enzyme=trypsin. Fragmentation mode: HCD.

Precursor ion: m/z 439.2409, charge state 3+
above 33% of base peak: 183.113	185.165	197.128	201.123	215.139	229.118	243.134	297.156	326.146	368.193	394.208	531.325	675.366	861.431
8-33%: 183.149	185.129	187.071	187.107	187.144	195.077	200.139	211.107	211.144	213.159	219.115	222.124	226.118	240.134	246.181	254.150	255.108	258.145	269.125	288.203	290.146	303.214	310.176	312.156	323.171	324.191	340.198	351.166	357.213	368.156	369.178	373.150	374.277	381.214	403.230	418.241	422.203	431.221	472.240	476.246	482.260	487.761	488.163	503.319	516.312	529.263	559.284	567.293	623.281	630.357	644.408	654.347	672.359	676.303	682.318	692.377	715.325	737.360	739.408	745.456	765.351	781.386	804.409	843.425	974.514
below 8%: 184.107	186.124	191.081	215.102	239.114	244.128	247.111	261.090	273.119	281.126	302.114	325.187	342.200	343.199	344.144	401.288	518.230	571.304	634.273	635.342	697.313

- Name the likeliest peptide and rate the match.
  - LEVLGEGDEKVK - confident

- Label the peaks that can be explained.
  a2 (215.139); b2 (243.134); y2 (246.181); b3-18 (324.191); b3 (342.200); int(EKV) (357.213); y3 (374.277); y8(2+) (431.221); y9(2+) (487.761); y4 (503.319); y6 (675.366); y7 (804.409); y8-18 (843.425); y8 (861.431); y9 (974.514)
Looks chimeric with: KDVEVTLIDRK/3 at m/z 439.26, with b2 (244.128); y2 (303.214); b3 (343.199); y3 (418.241); b4 (472.240); y4 (531.325); b5 (571.304); y5 (644.408); b6 (672.359); y6 (745.456)